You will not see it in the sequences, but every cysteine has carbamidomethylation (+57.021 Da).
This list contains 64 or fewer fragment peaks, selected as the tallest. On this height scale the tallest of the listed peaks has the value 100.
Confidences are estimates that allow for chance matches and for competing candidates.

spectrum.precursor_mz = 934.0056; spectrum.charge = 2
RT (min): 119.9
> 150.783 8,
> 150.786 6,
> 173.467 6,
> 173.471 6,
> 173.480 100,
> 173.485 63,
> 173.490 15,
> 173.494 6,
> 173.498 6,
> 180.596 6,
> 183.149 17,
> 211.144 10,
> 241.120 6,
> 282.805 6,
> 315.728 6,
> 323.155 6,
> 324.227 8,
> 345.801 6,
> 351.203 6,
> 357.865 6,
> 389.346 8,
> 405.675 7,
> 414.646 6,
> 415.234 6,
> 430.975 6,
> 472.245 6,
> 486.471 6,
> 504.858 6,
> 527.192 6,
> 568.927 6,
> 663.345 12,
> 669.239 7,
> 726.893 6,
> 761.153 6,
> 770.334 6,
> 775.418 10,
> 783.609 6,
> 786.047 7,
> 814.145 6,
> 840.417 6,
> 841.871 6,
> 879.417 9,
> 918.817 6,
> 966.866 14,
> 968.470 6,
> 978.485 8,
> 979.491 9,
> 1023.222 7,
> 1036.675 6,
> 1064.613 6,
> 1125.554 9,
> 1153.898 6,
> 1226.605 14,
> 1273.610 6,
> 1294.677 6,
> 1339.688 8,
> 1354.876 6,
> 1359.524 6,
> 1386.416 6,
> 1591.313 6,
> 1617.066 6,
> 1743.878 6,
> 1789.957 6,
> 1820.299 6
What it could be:
1. FGLPIITFVDTPGAYAGK [good, 90%]
Mods: none
Formula: C90H135N19O24
Mass error: +2.1 ppm
Matched intensity: 15%
Cleavages seen: 8 of 17
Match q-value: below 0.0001
Species: Chlamydomonas reinhardtii
Observed mass: 1865.997 Da
Residues the ladder does not order: F1-L3, D10-T11, P12-K18
Peak annotations: 663.345 y7; 879.417 y9; 978.485 y10; 1125.554 y11; 1226.605 y12; 1339.688 y13; 726.893 y14++; 775.418 y15++; 415.234 b4; 979.491 y10 M+1

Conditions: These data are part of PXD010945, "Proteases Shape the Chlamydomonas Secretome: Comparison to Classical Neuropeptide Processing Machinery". Organism(s): Chlamydomonas reinhardtii. Proteolysis was carried out with trypsin. Note that the data were acquired on Orbitrap Fusion with HCD fragmentation.